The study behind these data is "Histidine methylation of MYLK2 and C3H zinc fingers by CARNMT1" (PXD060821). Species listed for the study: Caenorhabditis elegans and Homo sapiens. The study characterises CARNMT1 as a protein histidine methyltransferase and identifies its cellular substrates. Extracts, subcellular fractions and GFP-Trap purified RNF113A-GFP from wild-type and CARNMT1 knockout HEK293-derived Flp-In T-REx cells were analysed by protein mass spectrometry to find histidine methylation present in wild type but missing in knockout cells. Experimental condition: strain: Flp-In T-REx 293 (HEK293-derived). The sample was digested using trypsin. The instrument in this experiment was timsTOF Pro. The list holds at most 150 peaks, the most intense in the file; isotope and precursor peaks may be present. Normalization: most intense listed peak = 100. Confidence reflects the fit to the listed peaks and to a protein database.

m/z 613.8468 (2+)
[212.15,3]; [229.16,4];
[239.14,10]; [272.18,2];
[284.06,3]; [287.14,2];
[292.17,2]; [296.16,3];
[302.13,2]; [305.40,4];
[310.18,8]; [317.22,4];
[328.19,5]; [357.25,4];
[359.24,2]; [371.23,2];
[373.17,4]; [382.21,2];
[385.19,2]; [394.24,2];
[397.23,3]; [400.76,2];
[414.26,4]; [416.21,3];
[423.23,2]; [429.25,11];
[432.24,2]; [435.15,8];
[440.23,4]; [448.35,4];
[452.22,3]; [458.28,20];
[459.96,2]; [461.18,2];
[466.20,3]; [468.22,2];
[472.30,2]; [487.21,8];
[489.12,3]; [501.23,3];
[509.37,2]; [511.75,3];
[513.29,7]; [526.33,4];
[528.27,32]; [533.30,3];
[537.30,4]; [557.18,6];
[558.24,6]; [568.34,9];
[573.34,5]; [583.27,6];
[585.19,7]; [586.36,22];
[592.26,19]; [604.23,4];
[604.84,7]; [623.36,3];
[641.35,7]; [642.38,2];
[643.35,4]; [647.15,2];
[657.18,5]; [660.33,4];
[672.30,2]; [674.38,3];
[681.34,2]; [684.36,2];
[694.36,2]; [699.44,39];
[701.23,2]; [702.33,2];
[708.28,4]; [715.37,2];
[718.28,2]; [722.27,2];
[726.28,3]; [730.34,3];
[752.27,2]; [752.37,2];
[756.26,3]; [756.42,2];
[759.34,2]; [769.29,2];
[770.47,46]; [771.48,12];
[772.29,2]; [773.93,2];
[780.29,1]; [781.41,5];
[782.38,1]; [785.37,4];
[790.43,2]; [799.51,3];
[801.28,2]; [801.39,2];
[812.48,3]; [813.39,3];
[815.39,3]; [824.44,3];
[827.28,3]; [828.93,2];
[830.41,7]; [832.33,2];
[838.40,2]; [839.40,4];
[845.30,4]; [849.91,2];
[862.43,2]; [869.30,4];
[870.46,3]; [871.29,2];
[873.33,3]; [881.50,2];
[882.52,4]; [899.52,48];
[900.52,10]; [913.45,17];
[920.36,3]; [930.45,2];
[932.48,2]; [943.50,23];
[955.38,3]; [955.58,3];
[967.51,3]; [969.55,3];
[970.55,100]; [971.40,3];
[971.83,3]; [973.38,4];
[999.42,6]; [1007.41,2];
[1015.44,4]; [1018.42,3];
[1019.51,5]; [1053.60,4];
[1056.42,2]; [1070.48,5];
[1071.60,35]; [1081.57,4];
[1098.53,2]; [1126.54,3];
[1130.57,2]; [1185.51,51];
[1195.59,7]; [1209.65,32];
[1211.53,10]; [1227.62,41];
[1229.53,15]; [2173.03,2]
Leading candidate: (+42.01)-LTAEAIQTPLK
Probability: 0.85
Share of listed intensity explained: 41%; Source protein: Borealin (CDCA8, Q53HL2); Residues: 99-109; Organism: Homo sapiens; Measured neutral mass: 1225.679 Da
Assigned peaks: a2 at 229.16, b2-H2O at 239.14, b3-H2O at 310.18, b3 at 328.19, y3 at 357.25, TAEA internal at 373.17, b5 at 528.27, y5-H2O at 568.34, y5 at 586.36, precursor-H2O²⁺ at 604.84, b6 at 641.35, y6 at 699.44, b7-NH3 at 752.37, y7 at 770.47, y7 iso1 at 771.48, b8 at 870.46, y8-H2O at 881.50, y8 at 899.52, y8 iso1 at 900.52, b9 at 967.51, y9 at 970.55, y10-H2O at 1053.60, y10 at 1071.60